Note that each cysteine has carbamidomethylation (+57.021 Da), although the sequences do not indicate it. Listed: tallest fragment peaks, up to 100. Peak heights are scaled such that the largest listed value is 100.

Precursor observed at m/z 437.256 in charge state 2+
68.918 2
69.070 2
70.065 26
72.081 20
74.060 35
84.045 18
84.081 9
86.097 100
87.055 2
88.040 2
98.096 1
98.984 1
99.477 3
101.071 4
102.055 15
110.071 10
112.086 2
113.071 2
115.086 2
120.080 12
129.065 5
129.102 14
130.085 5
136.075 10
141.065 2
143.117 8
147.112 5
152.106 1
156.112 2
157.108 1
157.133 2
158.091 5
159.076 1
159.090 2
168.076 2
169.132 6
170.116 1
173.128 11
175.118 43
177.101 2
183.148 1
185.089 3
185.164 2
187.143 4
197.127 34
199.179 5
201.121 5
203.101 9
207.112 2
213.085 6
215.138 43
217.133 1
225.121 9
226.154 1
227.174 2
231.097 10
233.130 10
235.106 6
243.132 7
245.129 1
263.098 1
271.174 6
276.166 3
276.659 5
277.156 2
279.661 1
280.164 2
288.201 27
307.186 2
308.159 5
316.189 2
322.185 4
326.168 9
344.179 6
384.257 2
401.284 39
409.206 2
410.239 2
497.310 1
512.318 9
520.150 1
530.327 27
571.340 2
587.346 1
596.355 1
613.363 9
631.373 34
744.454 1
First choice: ELTELLR (secure)
Modifications: none | Elemental formula: C38H68N10O13 | Theoretical neutral mass: 872.4967 Da | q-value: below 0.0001 | Species: Phaeodactylum tricornutum | Observed mass: 872.497 Da | Residues whose order the peaks leave open: none
Fragment assignments:
mz,ion
74.060,imm T
84.045,imm E-H2O
86.097,imm L/I
102.055,a1+
112.086,imm R-NH3
157.108,y1-H2O+
158.091,y1-NH3+
175.118,y1+
199.179,int(LL-CO)
203.101,int(TE-CO)
213.085,int(TE-H2O)
215.138,a2+
225.121,b2-H2O+
227.174,int(LL)
231.097,int(TE)
243.132,b2+
271.174,y2-NH3+
288.201,y2+
307.186,y5-H2O++
316.189,y5++
326.168,b3-H2O+
344.179,b3+
384.257,y3-NH3+
401.284,y3+
512.318,y4-H2O+
530.327,y4+
613.363,y5-H2O+
631.373,y5+
744.454,y6+

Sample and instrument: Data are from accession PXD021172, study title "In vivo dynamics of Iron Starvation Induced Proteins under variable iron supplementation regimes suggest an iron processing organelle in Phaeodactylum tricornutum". The sample is from Phaeodactylum tricornutum. Recorded for this sample: material: cells. Proteins were subjected to digestion with trypsin. MS used: Q Exactive Plus.